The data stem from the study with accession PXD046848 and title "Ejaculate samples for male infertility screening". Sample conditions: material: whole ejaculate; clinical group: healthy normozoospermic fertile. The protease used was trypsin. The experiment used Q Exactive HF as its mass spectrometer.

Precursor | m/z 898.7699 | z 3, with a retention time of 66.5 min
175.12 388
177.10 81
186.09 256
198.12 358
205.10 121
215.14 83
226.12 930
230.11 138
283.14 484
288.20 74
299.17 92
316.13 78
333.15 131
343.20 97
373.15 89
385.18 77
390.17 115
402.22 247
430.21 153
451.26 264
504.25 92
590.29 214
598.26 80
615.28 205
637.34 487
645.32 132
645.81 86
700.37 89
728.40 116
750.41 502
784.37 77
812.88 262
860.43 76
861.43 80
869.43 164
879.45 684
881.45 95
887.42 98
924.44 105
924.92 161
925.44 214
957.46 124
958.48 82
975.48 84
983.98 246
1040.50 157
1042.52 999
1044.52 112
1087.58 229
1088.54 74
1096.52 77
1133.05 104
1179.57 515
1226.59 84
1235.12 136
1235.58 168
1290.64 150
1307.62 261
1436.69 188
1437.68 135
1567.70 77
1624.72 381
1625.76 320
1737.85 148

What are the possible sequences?
PQGFGQLTQLGMEQHYELGEYIR (confidence 0.99)

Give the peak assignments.
175.12 y1
177.10 GF-CO internal
186.09 QG internal
198.12 a2
205.10 GF internal
215.14 LT internal
226.12 b2
230.11 TQ internal
283.14 b3
288.20 y2
299.17 GQL internal
333.15 QGF internal
343.20 QLT internal
390.17 QGFG internal
430.21 b4
451.26 y3
590.29 y9^2+
598.26 b6-NH3
615.28 b6
637.34 y5
645.32 y10-H2O^2+
645.81 y10-NH3^2+
750.41 y6
784.37 y12^2+
812.88 y13^2+
860.43 y14-H2O^2+
861.43 y7-H2O
869.43 y14^2+
879.45 y7
924.44 y15-H2O^2+
924.92 y15-NH3^2+
983.98 y16^2+
1040.50 y17^2+
1042.52 y8
1133.05 y19^2+
1179.57 y9
1226.59 y21-NH3^2+
1235.12 y21^2+
1290.64 y22-NH3^2+
1307.62 y10
1436.69 y11
1567.70 y12
1624.72 y13
1737.85 y14